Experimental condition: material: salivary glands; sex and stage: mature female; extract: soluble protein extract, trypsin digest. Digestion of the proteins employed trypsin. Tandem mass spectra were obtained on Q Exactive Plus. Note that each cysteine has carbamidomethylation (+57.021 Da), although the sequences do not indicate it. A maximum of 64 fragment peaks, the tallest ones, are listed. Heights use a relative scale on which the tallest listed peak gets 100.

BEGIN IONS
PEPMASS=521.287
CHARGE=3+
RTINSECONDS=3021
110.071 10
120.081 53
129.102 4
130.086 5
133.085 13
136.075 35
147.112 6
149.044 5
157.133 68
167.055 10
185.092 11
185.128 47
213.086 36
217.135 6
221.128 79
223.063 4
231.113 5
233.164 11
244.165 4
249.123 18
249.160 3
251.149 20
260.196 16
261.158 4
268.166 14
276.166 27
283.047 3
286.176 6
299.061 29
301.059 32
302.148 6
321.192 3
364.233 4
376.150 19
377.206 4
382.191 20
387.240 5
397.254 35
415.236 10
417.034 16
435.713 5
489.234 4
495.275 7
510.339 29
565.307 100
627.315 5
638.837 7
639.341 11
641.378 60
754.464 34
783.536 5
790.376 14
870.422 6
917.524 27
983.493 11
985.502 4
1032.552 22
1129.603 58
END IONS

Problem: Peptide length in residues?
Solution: It has 13 residues.

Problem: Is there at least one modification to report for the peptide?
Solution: No, none to report.

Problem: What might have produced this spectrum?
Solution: LATFPDYLMIHLK
Match confidence: confident, 99%

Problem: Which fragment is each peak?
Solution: 110.071 [imm H], 120.081 [imm F], 129.102 [y1-H2O], 130.086 [y1-NH3], 136.075 [imm Y], 147.112 [y1], 157.133 [a2], 185.092 [internal-PD-CO], 185.128 [b2], 213.086 [internal-PD], 221.128 [internal-TF-CO], 231.113 [internal-TF-H2O], 249.123 [internal-TF], 251.149 [internal-IH], 260.196 [y2], 268.166 [b3-H2O], 286.176 [b3], 321.192 [y5²⁺], 364.233 [internal-IHL], 376.150 [internal-PDY], 382.191 [internal-MIH], 397.254 [y3], 415.236 [b4-H2O], 489.234 [internal-PDYL], 495.275 [internal-LMIH], 510.339 [y4], 565.307 [y9²⁺], 627.315 [b6-H2O], 638.837 [y10²⁺], 641.378 [y5], 754.464 [y6], 790.376 [b7-H2O], 917.524 [y7], 1032.552 [y8], 1129.603 [y9]

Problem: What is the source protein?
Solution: Ubiquitin carboxyl-terminal hydrolase (NEZAVI_LOCUS6695, A0A9P0H709), residues 539 to 551.

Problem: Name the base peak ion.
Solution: That's y9²⁺ at m/z 565.307, in other words the last 9 residues (PDYLMIHLK), charge 2+.

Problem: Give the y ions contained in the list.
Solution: y1, y2, y3, y4, y5, y6, y7, y8, y9 and y10.